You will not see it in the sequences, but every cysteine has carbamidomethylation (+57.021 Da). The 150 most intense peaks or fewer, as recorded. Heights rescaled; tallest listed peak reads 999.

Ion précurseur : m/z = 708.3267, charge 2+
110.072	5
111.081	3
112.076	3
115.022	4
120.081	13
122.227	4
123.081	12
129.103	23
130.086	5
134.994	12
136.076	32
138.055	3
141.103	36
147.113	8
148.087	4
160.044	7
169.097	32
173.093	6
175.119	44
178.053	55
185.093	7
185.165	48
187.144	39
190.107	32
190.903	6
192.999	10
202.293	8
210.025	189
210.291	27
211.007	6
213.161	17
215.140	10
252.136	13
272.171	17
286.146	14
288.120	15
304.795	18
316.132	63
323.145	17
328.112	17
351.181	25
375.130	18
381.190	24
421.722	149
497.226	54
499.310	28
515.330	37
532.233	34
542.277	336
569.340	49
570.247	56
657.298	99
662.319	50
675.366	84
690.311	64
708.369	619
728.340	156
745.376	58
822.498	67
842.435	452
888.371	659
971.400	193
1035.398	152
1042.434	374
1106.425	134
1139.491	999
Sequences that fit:
1. IVPAM(+15.99)CADYGFR, confident, 99%
Chemical formula: C62H94N16O18S2; Theoretical neutral mass: 1414.6373 Da; Backbone bonds with an ion: 8 of 11; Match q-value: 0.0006; Source protein: Ubiquinol oxidase (CHLRE_03g172500v5, A8IEF7); Location: 49-60; Species: Chlamydomonas reinhardtii; Observed mass: 1414.639 Da; Order taken from the database: I1-V2, Y9-F11
Explained peaks: y1 at 175.119, y4 at 542.277, y5 at 657.298, y6 at 728.340, y7 at 888.371, y8 at 1035.398, y9 at 1106.425, b2 at 213.161, y8-64 at 971.400, y10-64 at 1139.491, a2 at 185.165, internal PAM(+15.99) at 316.132, immonium F at 120.081, immonium Y at 136.076

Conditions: Sample organism: Chlamydomonas reinhardtii. Sample conditions: material: isolated lipid droplets; treatment: nitrogen starvation; genotype: abhd1-2 knockout. Peptides were produced with trypsin as the protease. These spectra were measured on Q Exactive HF.